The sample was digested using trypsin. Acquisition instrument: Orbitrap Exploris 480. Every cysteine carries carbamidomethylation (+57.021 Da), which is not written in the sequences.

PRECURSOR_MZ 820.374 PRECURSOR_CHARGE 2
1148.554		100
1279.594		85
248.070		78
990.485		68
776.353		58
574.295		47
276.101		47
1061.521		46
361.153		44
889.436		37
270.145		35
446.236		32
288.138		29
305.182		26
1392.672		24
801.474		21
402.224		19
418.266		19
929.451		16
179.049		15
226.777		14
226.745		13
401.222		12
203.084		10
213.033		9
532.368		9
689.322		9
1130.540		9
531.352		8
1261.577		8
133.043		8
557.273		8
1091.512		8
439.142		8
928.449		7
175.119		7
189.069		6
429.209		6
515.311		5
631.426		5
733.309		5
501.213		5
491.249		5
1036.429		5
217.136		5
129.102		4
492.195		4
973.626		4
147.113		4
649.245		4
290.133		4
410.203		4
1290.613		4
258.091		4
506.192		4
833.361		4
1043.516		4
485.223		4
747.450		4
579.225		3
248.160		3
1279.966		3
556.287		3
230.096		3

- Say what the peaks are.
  {"C(cam) immonium": 133.04, "y1": 175.12, "b2": 248.07, "b3": 361.15, "y4-NH3": 429.21, "y4": 446.24, "b4": 492.20, "y5-H2O": 557.27, "b5": 579.23, "y6": 689.32, "y7": 776.35, "y8": 889.44, "y9": 990.49, "y10-H2O": 1043.52, "y10": 1061.52, "y11-H2O": 1130.54, "y11": 1148.55, "y12-H2O": 1261.58, "y12": 1279.59, "y13": 1392.67}

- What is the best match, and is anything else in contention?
  SCIMSATISNEPSSR [0.99]

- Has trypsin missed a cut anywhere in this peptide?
  Zero missed sites.